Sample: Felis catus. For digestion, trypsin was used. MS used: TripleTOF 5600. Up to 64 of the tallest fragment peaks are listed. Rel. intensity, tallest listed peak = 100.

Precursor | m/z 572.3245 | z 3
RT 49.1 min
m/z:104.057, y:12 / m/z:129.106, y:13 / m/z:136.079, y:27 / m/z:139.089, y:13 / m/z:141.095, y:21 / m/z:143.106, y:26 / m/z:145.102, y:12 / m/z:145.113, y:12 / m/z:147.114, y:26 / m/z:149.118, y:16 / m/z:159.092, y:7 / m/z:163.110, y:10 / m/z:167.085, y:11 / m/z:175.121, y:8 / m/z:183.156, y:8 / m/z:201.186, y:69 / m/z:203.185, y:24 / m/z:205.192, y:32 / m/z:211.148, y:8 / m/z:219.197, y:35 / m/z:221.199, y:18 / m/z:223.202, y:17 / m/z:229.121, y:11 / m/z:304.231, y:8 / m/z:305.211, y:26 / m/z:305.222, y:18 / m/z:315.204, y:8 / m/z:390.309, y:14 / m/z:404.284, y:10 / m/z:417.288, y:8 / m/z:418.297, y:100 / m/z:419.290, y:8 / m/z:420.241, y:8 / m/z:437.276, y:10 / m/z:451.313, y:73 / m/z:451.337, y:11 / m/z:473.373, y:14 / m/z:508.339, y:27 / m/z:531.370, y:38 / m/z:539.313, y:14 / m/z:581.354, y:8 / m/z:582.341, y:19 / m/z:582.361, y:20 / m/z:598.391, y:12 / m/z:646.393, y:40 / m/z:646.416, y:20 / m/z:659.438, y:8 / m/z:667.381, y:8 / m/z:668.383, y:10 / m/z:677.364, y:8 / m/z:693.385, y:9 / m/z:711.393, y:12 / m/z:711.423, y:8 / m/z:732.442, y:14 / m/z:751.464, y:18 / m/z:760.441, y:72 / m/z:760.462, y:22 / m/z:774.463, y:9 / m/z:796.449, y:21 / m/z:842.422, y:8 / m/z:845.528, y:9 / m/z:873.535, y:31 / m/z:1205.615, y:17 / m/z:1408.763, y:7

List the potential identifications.
(+304.21)-ILDNLMEMK(+304.21)
ID confidence: 0.99
Alternative assignments: none

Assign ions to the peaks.
- y1 +K(+304.21), 451.313
- y2 +M, 582.361
- y3 +E, 711.393
- y4 +M, 842.422
- b1 +(+304.21)-I, 418.297
- b2 +L, 531.370
- b3 +D, 646.416
- b4 +N, 760.441
- b5 +L, 873.535
- y3-H2O, 693.385
- a1, 390.309
- tag ion, 305.211